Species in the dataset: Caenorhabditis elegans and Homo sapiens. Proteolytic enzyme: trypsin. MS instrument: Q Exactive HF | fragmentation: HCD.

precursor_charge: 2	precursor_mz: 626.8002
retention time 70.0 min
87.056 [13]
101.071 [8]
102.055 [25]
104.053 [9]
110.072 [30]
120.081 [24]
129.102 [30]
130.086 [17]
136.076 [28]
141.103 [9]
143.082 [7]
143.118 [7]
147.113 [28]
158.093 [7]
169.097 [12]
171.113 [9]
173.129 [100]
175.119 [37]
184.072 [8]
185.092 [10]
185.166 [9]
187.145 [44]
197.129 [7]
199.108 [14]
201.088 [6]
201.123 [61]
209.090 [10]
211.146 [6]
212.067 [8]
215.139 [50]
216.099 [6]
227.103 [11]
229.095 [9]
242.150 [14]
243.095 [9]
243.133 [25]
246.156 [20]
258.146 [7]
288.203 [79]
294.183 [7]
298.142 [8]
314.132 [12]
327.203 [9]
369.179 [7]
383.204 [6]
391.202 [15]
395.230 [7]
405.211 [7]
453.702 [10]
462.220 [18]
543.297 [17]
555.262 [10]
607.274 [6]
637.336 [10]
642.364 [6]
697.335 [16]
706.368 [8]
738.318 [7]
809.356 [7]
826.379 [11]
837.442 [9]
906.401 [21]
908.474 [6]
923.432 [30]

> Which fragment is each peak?
147.113 y1 +K, 294.183 y2 +F, 395.230 y3 +T, 555.262 y4 +C(+57.02), 697.335 y6 +AA, 826.379 y7 +E, 923.432 y8 +P, 462.220 y8^2, 201.123 b2 +SL, 129.102 y1-H2O, 130.086 y1-NH3, 809.356 y7-NH3, 906.401 y8-NH3, 453.702 y8-NH3^2, 173.129 a2, 298.142 internal PEA, 369.179 internal PEAA, 102.055 imm E, 120.081 imm F

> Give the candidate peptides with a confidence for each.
{"SLEPEAAC(+57.02)TFK": "near certain, 99%"}